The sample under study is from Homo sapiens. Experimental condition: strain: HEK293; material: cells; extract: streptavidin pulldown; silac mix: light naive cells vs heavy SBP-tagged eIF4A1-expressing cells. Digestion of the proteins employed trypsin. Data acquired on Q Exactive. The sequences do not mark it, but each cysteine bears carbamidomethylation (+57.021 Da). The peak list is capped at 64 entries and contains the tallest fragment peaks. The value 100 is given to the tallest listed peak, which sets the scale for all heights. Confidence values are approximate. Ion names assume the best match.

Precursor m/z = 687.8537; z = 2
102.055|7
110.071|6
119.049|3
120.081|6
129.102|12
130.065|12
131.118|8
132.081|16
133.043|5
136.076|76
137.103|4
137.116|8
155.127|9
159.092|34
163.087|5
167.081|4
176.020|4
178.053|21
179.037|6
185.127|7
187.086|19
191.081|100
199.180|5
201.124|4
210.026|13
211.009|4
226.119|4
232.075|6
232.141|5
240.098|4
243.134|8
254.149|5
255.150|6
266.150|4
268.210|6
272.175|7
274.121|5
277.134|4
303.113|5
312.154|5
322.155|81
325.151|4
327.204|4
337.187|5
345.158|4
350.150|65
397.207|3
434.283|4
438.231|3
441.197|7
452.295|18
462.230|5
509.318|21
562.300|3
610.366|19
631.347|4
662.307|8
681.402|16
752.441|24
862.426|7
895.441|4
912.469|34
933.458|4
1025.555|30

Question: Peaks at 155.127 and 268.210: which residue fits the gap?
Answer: gap=113.083; residue=leucine or isoleucine (L/I); residue mass=113.084

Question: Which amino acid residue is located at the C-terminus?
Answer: Lysine (K).

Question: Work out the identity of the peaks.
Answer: {"Imm-C(cam)": 133.043, "Imm-Y": 136.076, "y1-H2O": 137.116, "y1": 155.127, "Imm-W": 159.092, "int SI": 201.124, "int CA": 232.075, "y2": 268.210, "int LC": 274.121, "int CAA": 303.113, "a2": 322.155, "int LCA": 345.158, "b2": 350.150, "y4-H2O": 434.283, "y4": 452.295, "y5": 509.318, "y6": 610.366, "y7": 681.402, "y8": 752.441, "y9-NH3": 895.441, "y9": 912.469, "y10": 1025.555}

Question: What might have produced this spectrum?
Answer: YWLCAATGPSIK[+8.0142]
Match confidence: 99%

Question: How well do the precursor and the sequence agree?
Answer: The error is +2.6 ppm relative to the theoretical m/z of 687.8519.

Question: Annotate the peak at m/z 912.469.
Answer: The annotation at m/z 912.469 is y9, which stands for the last 9 residues (CAATGPSIK), charge 1+.

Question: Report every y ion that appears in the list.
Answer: y1, y2, y4, y5, y6, y7, y8, y9 and y10.